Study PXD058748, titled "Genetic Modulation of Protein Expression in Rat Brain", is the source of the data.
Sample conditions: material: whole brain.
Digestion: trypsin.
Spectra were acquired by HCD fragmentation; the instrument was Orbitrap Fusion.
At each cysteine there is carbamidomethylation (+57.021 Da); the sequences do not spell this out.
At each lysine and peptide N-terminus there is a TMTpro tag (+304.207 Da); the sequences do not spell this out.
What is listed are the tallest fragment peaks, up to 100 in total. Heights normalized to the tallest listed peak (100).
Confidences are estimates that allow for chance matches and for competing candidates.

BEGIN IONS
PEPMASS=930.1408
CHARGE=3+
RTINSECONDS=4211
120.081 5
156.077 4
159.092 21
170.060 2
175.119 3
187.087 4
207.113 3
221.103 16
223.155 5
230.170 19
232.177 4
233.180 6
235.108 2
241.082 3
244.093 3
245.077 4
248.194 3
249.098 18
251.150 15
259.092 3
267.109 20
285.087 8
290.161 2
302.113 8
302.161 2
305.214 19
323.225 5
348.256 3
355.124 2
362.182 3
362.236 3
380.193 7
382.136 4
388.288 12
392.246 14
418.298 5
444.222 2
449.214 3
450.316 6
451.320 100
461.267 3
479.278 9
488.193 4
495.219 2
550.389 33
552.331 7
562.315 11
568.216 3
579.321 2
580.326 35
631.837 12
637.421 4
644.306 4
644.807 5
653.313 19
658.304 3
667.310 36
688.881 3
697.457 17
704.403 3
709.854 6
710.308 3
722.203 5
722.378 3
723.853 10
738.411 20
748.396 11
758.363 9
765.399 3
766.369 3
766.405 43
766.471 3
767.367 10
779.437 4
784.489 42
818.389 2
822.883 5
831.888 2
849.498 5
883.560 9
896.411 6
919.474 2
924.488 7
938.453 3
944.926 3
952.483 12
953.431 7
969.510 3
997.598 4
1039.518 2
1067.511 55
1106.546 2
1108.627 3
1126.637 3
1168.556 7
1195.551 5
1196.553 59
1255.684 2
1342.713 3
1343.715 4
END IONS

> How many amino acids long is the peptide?
It contains 18 residues.

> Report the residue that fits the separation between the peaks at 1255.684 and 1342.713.
The gap comes to 87.029. The residue that fits is serine (S), residue mass 87.032.

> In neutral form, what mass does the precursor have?
2787.401 Da, obtained as 3 × (m/z − 1.00728).

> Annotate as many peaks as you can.
451.320 is y1 +K; 550.389 is y2 +V; 697.457 is y3 +F; 784.489 is y4 +S; 883.560 is y5 +V; 997.598 is y6 +N; 1126.637 is y7 +E; 1255.684 is y8 +E; 1342.713 is y9 +S; 392.246 is b1 +S; 479.278 is b2 +S; 580.326 is b3 +T; 766.405 is b4 +W; 952.483 is b5 +W; 1067.511 is b6 +D; 1196.553 is b7 +E; 667.310 is b8^2 +H; 723.853 is b9^2 +L; 767.367 is b10^2 +S; 831.888 is b11^2 +E; 896.411 is b12^2 +E; 953.431 is b13^2 +N; 766.471 is y4-18; 1108.627 is y7-18; 461.267 is b2-18; 562.315 is b3-18; 748.396 is b4-18; 658.304 is b8-18^2; 758.363 is b10-18^2; 822.883 is b11-18^2; 944.926 is b13-17^2; 552.331 is a3; 738.411 is a4; 924.488 is a5; 1039.518 is a6; 1168.556 is a7; 207.113 is SF-28 internal; 223.155 is HL-28 internal; 235.108 is SF internal; 241.082 is EE-18 internal; 244.093 is EN internal; 245.077 is DE internal; 249.098 is EH-18 internal; 251.150 is HL internal; 259.092 is EE internal; 267.109 is EH internal; 302.113 is WD internal; 362.182 is EHL-18 internal; 380.193 is EHL internal; 382.136 is DEH internal; 488.193 is WWD internal; 495.219 is DEHL internal; 568.216 is WDEH internal; 120.081 is F immonium; 159.092 is W immonium; 305.214 is tag ion; 1343.715 is y9 isotope

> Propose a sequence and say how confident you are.
1. SSTWWDEHLSEENVSFVK (confidence 0.99)